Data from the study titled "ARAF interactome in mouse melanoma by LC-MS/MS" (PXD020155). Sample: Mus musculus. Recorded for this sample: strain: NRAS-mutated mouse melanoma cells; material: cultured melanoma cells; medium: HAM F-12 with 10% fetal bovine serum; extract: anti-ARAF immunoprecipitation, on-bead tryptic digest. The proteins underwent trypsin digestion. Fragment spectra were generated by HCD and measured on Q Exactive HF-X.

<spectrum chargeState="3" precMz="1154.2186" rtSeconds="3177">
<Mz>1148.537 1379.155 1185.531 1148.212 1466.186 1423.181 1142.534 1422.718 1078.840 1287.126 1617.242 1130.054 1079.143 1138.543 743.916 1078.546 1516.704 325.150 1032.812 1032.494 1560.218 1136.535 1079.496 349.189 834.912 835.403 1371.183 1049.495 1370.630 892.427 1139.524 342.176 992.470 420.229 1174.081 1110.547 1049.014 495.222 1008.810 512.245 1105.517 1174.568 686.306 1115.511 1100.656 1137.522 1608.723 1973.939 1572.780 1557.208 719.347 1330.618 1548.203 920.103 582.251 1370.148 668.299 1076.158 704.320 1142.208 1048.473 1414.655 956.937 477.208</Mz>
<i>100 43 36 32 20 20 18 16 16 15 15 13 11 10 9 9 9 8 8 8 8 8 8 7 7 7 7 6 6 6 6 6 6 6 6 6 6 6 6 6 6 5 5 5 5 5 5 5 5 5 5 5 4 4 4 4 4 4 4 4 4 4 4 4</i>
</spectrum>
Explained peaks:
mz,ion
325.150,b3-NH3
342.176,b3
349.189,y3
420.229,y4
512.245,b5-H2O
686.306,b7-H2O
704.320,b7
719.347,y7
834.912,y15^2+
892.427,y16^2+
956.937,y17^2+
992.470,y18^2+
1048.473,y10
1049.014,y19^2+
1130.054,b21-NH3^2+
1138.543,b21^2+
1148.212,prec-H2O^3+
1148.537,prec-NH3^3+
1174.081,y21^2+
1185.531,y11
1287.126,y23^2+
1330.618,y24^2+
1370.148,y25-H2O^2+
1370.630,y25-NH3^2+
1379.155,y25^2+
1466.186,y27^2+
1516.704,y28^2+
1548.203,b29-NH3^2+
1560.218,y29^2+
1608.723,y30-NH3^2+
1617.242,y30^2+
Hits: {"QVNSTSSPSPEHLLAEDRVLDHAEENNAAMAK": "99%"}
Formula: C143H230N44O54S
Calculated mass: 3459.6325 Da
Precursor error: +0.4 ppm
Share of listed intensity explained: 63%
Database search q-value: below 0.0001
Species: Mus musculus
Precursor neutral mass: 3459.634 Da
Stretches of unproven order: Q1-V2, P10-E11, H12-L13, R18-D21, A23-E25, N26-A28, M30-K32